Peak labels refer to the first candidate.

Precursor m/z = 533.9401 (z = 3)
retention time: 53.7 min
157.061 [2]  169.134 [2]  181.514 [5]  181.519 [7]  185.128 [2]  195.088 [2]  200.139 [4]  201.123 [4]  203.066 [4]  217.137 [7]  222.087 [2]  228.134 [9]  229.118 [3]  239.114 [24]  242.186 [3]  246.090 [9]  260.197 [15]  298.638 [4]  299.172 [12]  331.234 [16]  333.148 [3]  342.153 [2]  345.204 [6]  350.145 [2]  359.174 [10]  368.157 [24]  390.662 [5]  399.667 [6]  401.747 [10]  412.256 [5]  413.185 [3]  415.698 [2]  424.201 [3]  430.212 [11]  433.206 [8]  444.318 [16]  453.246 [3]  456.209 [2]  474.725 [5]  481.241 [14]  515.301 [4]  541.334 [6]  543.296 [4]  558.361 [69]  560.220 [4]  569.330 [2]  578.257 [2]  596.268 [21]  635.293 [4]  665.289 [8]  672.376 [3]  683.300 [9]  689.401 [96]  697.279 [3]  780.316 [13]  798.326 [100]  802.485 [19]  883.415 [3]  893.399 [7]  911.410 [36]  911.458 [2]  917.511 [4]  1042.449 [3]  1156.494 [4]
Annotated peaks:
m/z 185.13: int LA
m/z 200.14: int NL-28
m/z 201.12: int LD-28
m/z 203.07: int DS
m/z 228.13: int NL
m/z 229.12: int LD
m/z 239.11: b2
m/z 242.19: y2-18
m/z 246.09: int MN
m/z 260.20: y2
m/z 298.64: b5^2
m/z 299.17: int NLA
m/z 331.23: y3
m/z 333.15: b6-18^2
m/z 342.15: b6^2
m/z 345.20: y6^2
m/z 350.15: b3-18
m/z 359.17: int LMN
m/z 368.16: b3
m/z 390.66: b7-18^2
m/z 399.67: b7^2
m/z 401.75: y7^2
m/z 412.26: int NLAL
m/z 430.21: int MNLA
m/z 444.32: y4
m/z 453.25: a4
m/z 456.21: b8^2
m/z 481.24: b4
m/z 541.33: y5-17
m/z 558.36: y5
m/z 578.26: b5-18
m/z 596.27: b5
m/z 635.29: b11^2
m/z 665.29: b6-18
m/z 672.38: y6-17
m/z 683.30: b6
m/z 689.40: y6
m/z 780.32: b7-18
m/z 798.33: b7
m/z 802.49: y7
m/z 883.42: a8
m/z 893.40: b8-18
m/z 911.41: b8
m/z 917.51: y8
m/z 1042.45: b9
m/z 1156.49: b10
Matches: {"THELDSDLMNLALK": "confident"}
Mods: none; Precursor error: +0.7 ppm

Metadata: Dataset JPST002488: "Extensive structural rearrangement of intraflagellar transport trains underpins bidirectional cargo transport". Source species: Chlamydomonas reinhardtii. The sample: strain: CC-4422 (dhc1b-3, mt+); genotype: dhc1b-3 temperature-sensitive dynein-2 heavy chain mutant; material: cilia; treatment: 34 °C for 10 hours, in situ DSSO cross-linking; medium: Tris-acetate-phosphate (TAP); extract: DSSO cross-linked peptides, size exclusion chromatography fraction; fraction: SEC C4. The proteins had been digested by trypsin. Acquired on Orbitrap Eclipse.